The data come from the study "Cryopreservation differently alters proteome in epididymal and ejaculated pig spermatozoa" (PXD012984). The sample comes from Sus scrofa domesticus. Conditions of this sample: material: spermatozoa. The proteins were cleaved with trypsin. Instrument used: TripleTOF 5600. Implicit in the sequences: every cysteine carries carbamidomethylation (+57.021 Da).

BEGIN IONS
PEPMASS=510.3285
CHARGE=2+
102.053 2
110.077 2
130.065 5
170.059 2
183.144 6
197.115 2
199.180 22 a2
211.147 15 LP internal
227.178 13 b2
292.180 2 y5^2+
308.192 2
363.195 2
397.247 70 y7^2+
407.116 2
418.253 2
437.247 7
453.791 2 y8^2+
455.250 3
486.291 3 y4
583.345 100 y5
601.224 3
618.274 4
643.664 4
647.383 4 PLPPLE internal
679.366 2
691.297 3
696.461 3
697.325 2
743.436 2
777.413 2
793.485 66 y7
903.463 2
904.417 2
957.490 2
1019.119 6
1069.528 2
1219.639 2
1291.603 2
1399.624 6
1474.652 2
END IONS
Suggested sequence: LLPLPPLEK
Posterior probability: 95%
Elemental formula: C50H86N10O12; Monoisotopic mass: 1018.6427 Da; Matched intensity: 77%; Backbone bonds with an ion: 4 of 8; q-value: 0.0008; Measured neutral mass: 1018.642 Da; Order taken from the database: P3-L4, P6-K9